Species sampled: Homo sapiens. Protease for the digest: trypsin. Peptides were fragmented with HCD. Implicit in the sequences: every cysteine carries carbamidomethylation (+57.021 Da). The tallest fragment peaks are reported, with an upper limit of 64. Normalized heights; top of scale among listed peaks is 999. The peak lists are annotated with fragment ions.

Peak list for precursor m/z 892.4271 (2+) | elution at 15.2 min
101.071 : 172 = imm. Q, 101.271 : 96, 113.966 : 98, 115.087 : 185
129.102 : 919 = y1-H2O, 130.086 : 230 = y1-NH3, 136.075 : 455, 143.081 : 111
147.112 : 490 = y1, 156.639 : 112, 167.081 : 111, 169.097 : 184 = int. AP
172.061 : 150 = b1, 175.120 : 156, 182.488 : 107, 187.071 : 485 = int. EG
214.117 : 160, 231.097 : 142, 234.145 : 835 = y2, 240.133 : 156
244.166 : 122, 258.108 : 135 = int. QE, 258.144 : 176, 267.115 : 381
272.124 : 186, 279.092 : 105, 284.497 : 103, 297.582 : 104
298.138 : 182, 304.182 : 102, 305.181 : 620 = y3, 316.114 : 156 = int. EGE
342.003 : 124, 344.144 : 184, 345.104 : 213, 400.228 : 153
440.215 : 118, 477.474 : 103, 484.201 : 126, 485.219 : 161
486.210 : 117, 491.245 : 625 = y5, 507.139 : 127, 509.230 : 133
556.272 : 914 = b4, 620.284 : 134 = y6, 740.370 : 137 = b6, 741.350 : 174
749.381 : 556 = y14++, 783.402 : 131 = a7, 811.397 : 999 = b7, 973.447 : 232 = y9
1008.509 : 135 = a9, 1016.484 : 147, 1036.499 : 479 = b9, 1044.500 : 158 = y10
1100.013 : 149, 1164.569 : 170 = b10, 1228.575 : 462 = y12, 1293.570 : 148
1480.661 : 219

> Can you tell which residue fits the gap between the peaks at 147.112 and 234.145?
Here the gap is 87.033, a match for serine (S) with its residue mass of 87.032.

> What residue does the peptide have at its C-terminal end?
Lysine [K].

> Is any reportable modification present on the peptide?
Yes, this peptide carries acetylation on the N-terminus.

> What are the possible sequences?
- [Acetyl]-EDLRPSAPQQEGEASK (confidence 0.99)